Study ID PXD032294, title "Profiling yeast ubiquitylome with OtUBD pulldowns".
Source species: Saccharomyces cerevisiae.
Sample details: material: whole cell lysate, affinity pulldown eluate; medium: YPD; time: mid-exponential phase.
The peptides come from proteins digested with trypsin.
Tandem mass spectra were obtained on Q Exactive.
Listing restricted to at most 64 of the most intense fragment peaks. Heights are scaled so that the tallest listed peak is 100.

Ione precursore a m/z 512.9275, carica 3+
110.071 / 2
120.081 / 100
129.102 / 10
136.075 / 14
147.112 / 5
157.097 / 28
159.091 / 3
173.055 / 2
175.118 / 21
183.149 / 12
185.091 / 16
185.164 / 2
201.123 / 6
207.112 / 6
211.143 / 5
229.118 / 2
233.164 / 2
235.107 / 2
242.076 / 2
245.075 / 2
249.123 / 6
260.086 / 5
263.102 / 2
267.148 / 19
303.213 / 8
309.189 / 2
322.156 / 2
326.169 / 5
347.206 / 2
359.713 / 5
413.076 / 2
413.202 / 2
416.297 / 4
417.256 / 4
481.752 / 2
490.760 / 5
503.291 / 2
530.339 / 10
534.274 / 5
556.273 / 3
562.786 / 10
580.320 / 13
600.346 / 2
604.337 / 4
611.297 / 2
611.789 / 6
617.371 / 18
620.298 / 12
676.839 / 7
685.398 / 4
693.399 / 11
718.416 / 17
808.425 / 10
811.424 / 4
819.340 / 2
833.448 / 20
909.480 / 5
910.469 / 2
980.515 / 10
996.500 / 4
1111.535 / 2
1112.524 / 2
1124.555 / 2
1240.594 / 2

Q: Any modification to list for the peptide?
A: No, none.

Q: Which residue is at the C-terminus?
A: Arginine, R.

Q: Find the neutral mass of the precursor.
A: 1535.761 Da, where the mass equals 3 times (m/z − 1.00728).

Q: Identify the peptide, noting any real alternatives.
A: SPLDGSFDTSNLKR
Conf.: almost certain, 99%
Also possible: none close

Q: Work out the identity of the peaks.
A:
mz,ion
175.118,y1
303.213,y2
416.297,y3
530.339,y4
617.371,y5
309.189,y5++
718.416,y6
359.713,y6++
833.448,y7
980.515,y8
490.760,y8++
534.274,y9++
1124.555,y10
562.786,y10++
620.298,y11++
676.839,y12++
185.091,b2
413.202,b4
600.346,y5-NH3
481.752,y8-H2O++
611.297,y11-H2O++
611.789,y11-NH3++
157.097,a2
173.055,internal DG
183.149,internal PL-CO
201.123,internal LD-CO
207.112,internal SF-CO
211.143,internal PL
229.118,internal LD
235.107,internal SF
242.076,internal DGS-H2O
260.086,internal DGS
263.102,internal FD
326.169,internal PLD
120.081,Imm-F
Another precursor seems to contribute: FFEDSTDLYNKR, 3+, precursor 512.24. Ions: y3 417.256, y4 580.320, y5 693.399, y6 808.425, y7 909.480, y9 1111.535